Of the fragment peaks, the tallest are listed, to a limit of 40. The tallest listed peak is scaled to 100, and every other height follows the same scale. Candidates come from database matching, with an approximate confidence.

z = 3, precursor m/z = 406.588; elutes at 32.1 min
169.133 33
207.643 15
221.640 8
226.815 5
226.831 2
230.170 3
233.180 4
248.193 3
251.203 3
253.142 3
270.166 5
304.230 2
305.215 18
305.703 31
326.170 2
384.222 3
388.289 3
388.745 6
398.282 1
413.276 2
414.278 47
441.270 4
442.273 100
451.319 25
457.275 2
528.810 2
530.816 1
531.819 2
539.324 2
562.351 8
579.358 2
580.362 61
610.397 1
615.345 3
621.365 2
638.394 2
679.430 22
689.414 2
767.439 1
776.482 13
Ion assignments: 451.319 = y1, 580.362 = y2, 679.430 = y3, 776.482 = y4, 388.745 = y4²⁺, 539.324 = b5, 638.394 = b6, 562.351 = y2-H2O, 621.365 = b6-NH3, 326.170 = PVE internal, 305.215 = tag ion
Peptide candidates:
1. LSIQPVEK(+304.21) (very likely, 85%)
Formula: C49[13C]7H97N11[15N]2O16; Intensity explained: 36%; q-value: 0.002; From protein: EVE domain-containing protein (Bd1315, Q6MNE3); Position in protein: 133-140

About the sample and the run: The digesting enzyme was trypsin. Instrument | Orbitrap Fusion Lumos.